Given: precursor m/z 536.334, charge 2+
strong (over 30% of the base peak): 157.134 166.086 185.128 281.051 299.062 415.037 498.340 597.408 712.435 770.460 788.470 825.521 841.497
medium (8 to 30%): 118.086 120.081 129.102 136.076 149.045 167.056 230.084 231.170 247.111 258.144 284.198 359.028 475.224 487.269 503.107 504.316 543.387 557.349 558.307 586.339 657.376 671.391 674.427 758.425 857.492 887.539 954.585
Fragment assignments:
m/z 118.09: y1
m/z 231.17: y2
m/z 543.39: y5
m/z 674.43: y6
m/z 788.47: y7
m/z 887.54: y8
m/z 185.13: b2
m/z 284.20: b3
m/z 657.38: b6
m/z 770.46: b7
m/z 841.50: b8
m/z 954.59: b9
m/z 157.13: a2
m/z 487.27: internal NMKL
Suggested sequence: ALVNMKLALV
P(correct): 0.99
Calculated mass: 1070.6522 Da
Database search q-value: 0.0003
Protein's organism: Homo sapiens
Neutral mass: 1070.653 Da
Stretches of unproven order: A1-L2
Another precursor seems to contribute: VM(+15.99)LDVPIRL/2 at m/z 536.32, with b2 247.11, b4 475.22, y4 498.34, y5 597.41, y6 712.44, y7 825.52

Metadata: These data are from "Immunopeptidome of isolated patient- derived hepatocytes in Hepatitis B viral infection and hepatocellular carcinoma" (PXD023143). The sample was taken from Homo sapiens. Conditions of this sample: extract: HLA-I bound peptides (immunoprecipitation). The peptides were analyzed without enzymatic digestion. The instrument in this experiment was Orbitrap Fusion Lumos; ions were fragmented by HCD.